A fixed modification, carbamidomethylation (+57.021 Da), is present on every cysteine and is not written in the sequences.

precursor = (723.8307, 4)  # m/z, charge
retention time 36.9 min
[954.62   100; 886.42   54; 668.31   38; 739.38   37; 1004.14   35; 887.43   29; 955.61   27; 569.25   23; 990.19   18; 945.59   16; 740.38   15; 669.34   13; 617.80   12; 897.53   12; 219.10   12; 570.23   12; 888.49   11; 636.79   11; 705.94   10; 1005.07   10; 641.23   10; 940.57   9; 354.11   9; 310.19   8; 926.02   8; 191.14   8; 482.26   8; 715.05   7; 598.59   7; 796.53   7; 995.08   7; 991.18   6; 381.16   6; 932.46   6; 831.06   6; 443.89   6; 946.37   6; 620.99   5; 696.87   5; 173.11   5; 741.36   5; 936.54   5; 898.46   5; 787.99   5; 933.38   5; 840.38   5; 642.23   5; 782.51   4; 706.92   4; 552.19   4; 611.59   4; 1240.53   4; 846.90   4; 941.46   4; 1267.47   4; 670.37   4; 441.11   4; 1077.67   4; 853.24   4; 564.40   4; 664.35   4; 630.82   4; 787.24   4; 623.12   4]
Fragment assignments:
- 310.19: y(2) +YK
- 381.16: y(3) +A
- 191.14: y(3)^2
- 482.26: y(4) +T
- 569.25: y(5) +S
- 668.31: y(6) +V
- 739.38: y(7) +A
- 886.42: y(8) +F
- 443.89: y(8)^2
- 354.11: b(3) +SEH
- 441.11: b(4) +S
- 641.23: b(6) +EA
- 853.24: b(8) +PD
- 564.40: b(10)^2 +HH
- 1240.53: b(11) +L
- 664.35: b(12)^2 +S
- 796.53: b(14)^2 +TY
- 897.53: b(16)^2 +SD
- 926.02: b(17)^2 +G
- 617.80: b(17)^3
- 954.62: b(18)^2 +G
- 636.79: b(18)^3
- 1004.14: b(19)^2 +V
- 1077.67: b(20)^2 +F
- 623.12: b(6)-H2O
- 705.94: b(13)-H2O^2
- 945.59: b(18)-H2O^2
- 642.23: b(6) M+1
- 669.34: y(6) M+1
- 740.38: y(7) M+1
- 887.43: y(8) M+1
Leading candidate: SEHSEAPDHHLSTYSDGGVFAVSTAYK
Estimated probability: 0.99
Mass error: -2.1 ppm
Explained intensity: 69%
Bond coverage: 18 of 26
Protein's organism: Homo sapiens
Residues the ladder does not order: S1-H3, E5-A6, P7-D8, T13-Y14, S15-D16, Y26-K27

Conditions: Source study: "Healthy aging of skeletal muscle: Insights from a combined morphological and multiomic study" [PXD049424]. Sample origin: Homo sapiens. Label-free proteomic profiling of healthy human skeletal muscle biopsies from two groups, to describe molecular differences in muscle under physiological conditions. The proteomes of the two groups were compared as part of a combined morphological, transcriptomic and proteomic study. Conditions of this sample: material: skeletal muscle biopsy; clinical group: healthy (no neuromuscular disorder); extract: whole tissue protein lysate, tryptic digest. Protease: trypsin. Spectra were recorded on Orbitrap Fusion Lumos using HCD fragmentation. MS2 resolution: low (0.5 m/z tolerance).